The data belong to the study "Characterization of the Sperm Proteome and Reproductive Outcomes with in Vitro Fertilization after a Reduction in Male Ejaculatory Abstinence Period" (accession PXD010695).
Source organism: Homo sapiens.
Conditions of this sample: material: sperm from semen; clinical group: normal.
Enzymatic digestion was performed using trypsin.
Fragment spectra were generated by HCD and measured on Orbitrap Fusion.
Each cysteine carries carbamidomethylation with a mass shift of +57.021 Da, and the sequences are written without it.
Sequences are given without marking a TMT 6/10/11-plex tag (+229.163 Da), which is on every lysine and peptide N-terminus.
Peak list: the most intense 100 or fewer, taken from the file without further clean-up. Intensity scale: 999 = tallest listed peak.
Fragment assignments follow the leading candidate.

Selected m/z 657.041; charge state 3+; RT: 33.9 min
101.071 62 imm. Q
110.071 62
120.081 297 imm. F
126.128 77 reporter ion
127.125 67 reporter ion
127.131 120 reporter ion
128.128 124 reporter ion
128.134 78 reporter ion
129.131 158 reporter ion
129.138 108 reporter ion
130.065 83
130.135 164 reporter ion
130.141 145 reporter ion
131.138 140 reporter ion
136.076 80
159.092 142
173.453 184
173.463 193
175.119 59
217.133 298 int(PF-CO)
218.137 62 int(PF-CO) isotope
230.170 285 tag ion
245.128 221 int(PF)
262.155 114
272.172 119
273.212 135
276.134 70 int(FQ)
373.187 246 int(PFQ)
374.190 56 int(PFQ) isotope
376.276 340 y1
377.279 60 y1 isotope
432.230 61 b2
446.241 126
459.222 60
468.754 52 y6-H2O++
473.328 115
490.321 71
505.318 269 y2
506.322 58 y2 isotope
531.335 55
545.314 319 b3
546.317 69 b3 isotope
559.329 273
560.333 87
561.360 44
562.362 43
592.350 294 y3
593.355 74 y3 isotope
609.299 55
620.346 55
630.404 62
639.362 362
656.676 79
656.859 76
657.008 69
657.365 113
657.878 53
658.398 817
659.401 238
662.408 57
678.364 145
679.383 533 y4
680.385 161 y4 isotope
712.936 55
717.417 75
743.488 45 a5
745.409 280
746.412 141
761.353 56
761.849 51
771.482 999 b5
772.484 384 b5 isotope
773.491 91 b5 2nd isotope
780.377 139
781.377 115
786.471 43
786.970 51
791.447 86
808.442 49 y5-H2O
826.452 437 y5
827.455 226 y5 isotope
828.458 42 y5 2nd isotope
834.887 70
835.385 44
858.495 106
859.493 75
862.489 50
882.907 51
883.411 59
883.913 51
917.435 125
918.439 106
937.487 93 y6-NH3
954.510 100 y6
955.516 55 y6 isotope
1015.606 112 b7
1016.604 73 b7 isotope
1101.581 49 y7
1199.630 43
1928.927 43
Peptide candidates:
1. DSLILPFQFSSEK	0.99
Matched intensity: 56%; Cleavages seen: 10 of 12; Neutral mass: 1968.101 Da; Residues whose order the peaks leave open: D1-S2
Another precursor seems to contribute: ESIWLPFMETELHCDEK (4+, m/z 656.33): 559.329 [b3]; 620.346 [y3]; 745.409 [b4]; 780.377 [y4]; 858.495 [b5]; 917.435 [y5]